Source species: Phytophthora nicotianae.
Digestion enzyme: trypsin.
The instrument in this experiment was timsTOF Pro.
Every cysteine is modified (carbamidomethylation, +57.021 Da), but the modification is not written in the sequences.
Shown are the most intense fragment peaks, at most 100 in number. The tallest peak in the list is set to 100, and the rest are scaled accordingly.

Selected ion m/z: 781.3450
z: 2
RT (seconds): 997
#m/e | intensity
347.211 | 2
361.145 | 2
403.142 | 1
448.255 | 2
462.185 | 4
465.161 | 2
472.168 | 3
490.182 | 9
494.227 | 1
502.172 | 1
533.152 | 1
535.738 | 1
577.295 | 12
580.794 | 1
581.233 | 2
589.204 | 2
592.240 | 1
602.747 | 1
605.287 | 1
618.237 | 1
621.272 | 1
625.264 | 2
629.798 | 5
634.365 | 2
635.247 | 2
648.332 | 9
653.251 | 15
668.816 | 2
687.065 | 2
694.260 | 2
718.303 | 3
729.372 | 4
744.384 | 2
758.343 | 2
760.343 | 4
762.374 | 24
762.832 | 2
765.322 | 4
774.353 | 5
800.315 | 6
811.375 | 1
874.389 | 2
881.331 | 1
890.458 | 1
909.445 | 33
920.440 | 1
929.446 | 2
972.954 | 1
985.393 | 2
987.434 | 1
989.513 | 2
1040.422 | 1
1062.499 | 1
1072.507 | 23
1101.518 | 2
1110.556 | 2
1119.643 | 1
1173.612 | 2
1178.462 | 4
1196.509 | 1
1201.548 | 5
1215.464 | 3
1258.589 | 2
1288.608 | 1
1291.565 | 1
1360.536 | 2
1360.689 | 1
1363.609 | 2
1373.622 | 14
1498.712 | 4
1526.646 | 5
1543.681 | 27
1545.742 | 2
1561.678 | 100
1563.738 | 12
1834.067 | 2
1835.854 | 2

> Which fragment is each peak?
448.255 y4, 462.185 a5, 465.161 int DGEY, 472.168 b5-H2O, 490.182 b5, 577.295 y5, 621.272 y11-NH3 2+, 629.798 y11 2+, 648.332 y6, 653.251 b6, 762.374 y7, 800.315 b7, 909.445 y8, 985.393 b9, 1072.507 y9, 1201.548 y10, 1215.464 b11, 1258.589 y11, 1373.622 y12, 1561.678 precursor

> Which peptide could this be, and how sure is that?
1. STDGEYFNAETTAR - secure